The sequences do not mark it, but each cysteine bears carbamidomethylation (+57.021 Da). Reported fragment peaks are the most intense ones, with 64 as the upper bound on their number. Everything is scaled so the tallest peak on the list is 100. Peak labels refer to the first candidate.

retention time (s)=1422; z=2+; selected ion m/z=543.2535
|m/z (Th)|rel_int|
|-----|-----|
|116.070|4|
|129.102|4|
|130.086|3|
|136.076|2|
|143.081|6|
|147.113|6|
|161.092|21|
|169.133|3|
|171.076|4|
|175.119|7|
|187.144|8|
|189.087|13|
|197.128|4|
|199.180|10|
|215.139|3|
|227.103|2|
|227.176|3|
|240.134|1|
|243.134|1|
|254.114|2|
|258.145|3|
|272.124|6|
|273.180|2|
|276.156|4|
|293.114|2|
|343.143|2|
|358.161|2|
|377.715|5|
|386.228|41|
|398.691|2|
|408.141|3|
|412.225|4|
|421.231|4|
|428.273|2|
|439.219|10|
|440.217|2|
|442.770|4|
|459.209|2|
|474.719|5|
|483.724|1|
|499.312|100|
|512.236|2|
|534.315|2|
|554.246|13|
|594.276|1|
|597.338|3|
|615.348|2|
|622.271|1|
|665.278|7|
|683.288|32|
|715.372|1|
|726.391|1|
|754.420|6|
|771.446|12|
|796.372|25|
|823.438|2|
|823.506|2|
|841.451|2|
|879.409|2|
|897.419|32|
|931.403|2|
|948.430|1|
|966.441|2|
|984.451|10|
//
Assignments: 147.113: y1 +K, 276.156: y2 +E, 439.219: y3 +Y, 554.246: y4 +D, 683.288: y5 +E, 796.372: y6 +L, 398.691: y6²⁺, 897.419: y7 +T, 984.451: y8 +S, 189.087: b2 +TS, 129.102: y1-H2O, 130.086: y1-NH3, 258.145: y2-H2O, 665.278: y5-H2O, 879.409: y7-H2O, 966.441: y8-H2O, 483.724: y8-H2O²⁺, 171.076: b2-H2O, 272.124: b3-H2O, 161.092: a2, 187.144: int TL-CO, 197.128: int TL-H2O, 215.139: int TL, 243.134: int LE, 293.114: int YE, 358.161: int LED, 408.141: int EDY, 459.209: int TLED, 136.076: imm. Y
What it could be:
1) TSTLEDYEK	99%
Elemental formula: C46H72N10O20 | Monoisotopic mass: 1084.4924 Da | Mass error: +0.0 ppm | Matched intensity: 48% | Backbone bonds with an ion: 8 of 8 | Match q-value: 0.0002 | Protein's organism: Flavobacterium johnsoniae | Order taken from the database: none

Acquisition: The specimen is from Flavobacterium johnsoniae UW101. Conditions of this sample: strain: UW101; extract: SDS-PAGE gel bands, trypsin digest. The enzyme used for digestion was trypsin. Instrument used: Orbitrap Fusion Lumos.